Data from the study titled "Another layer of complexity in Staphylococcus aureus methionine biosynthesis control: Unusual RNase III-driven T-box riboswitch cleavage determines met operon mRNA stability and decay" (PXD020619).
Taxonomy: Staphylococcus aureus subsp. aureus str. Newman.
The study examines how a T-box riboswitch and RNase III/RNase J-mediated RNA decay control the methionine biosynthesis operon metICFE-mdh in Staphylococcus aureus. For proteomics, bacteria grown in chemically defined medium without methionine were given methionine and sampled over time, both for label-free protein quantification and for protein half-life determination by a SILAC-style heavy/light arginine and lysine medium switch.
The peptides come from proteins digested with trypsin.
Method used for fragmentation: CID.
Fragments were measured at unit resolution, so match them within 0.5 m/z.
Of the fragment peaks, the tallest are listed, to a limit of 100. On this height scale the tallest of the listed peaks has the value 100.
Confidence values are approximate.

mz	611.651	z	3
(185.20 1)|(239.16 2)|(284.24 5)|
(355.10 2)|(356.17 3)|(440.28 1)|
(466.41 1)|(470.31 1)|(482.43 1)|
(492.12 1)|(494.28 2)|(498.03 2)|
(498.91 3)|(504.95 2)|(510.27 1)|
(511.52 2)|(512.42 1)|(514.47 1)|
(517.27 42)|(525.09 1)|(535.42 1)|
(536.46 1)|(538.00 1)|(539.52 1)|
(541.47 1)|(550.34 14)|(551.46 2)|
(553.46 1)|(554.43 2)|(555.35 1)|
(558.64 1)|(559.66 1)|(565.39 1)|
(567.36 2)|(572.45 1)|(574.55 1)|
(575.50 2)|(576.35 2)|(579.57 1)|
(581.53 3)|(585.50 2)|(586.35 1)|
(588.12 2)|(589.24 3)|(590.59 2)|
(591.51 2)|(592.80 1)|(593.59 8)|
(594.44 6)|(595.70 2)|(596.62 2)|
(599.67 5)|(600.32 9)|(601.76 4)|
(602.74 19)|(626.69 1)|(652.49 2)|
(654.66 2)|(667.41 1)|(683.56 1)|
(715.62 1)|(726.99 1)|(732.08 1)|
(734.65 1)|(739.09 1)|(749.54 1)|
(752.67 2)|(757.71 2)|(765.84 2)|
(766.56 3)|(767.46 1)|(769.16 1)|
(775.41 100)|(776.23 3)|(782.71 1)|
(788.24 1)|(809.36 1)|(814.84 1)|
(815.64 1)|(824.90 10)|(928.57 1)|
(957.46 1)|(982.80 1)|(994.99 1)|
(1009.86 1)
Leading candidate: ALVPSGASTGEHEAVELR(+10.01) (prob. 98%)
Modified residues: a heavy SILAC label on R18
Chemical formula: C71[13C]6H127N19[15N]4O28
Theoretical neutral mass: 1831.9304 Da
Matched intensity: 51%
Source protein: Enolase (eno, A6QF85)
Location: 35-52
Measured neutral mass: 1831.931 Da
Order taken from the database: A1-L2, P4-R18
Annotation: 775.41 -> y15++, 517.27 -> y15+++, 550.34 -> y16+++, 284.24 -> b3, 824.90 -> y16++ or b17++